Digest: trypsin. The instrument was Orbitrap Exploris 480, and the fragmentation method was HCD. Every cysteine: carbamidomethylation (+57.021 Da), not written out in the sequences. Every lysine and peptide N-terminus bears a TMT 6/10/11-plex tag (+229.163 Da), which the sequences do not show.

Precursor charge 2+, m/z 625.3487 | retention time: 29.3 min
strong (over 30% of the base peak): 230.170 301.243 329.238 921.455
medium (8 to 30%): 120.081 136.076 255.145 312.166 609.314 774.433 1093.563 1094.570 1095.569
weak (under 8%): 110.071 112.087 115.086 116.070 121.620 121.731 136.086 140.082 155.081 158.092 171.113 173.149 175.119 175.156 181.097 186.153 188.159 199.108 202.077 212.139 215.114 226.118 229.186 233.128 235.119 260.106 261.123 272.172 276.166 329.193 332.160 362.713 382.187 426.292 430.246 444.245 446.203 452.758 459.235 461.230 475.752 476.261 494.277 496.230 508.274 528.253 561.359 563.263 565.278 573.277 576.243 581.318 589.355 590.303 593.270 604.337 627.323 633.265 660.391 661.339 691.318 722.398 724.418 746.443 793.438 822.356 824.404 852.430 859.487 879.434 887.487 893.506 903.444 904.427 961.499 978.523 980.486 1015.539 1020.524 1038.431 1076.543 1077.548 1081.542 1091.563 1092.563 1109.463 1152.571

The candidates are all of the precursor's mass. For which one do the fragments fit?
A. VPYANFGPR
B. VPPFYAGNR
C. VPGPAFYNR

It is A, VPYANFGPR.

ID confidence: very high, 99%
Matched peaks: imm. R-NH3 = 112.087, imm. F = 120.081, imm. Y = 136.076, GP internal = 155.081, y1-NH3 = 158.092, y1 = 175.119, cleaved tag = 230.170, PY-CO internal = 233.128, y2-NH3 = 255.145, PY internal = 261.123, y2 = 272.172, a1 = 301.243, y3-NH3 = 312.166, y3 = 329.193, b1 = 329.238, PYA internal = 332.160, b2 = 426.292, PYAN internal = 446.203, y4-NH3 = 459.235, y8++ = 461.230, y4 = 476.261, a3 = 561.359, y5-NH3 = 573.277, b3 = 589.355, y5 = 590.303, PYANF internal = 593.270, b4 = 660.391, y6 = 661.339, a5 = 746.443, b5 = 774.433, y7 = 824.404, y8-NH3 = 904.427, y8 = 921.455, b7-NH3 = 961.499, b7 = 978.523